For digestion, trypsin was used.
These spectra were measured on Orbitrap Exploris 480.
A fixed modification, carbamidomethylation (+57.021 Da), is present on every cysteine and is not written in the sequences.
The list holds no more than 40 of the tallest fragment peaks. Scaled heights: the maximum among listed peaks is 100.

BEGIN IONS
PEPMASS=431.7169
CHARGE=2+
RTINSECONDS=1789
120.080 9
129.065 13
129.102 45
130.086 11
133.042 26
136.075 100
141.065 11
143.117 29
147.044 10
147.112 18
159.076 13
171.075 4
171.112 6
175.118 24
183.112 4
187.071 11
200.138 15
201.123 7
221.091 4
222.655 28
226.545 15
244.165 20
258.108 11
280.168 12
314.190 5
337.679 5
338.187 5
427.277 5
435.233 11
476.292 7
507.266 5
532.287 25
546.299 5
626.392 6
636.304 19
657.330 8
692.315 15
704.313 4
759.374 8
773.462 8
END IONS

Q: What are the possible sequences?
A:
#1 GICPPYR (0.99)

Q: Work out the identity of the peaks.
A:
ion	m/z
y1 +R	175.118
y3 +PY	435.233
y4 +P	532.287
y5 +C	692.315
b2 +GI	171.112
a2	143.117
C(cam) immonium	133.042
Y immonium	136.075

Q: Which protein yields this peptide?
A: Cellobiose phosphorylase (Ferpe_0816, H9UBN9), residues 656 to 662.

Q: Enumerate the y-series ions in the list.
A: y1, y3, y4 and y5.

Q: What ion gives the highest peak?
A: m/z 136.075: Y immonium, the immonium ion of tyrosine.

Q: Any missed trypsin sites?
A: None were missed.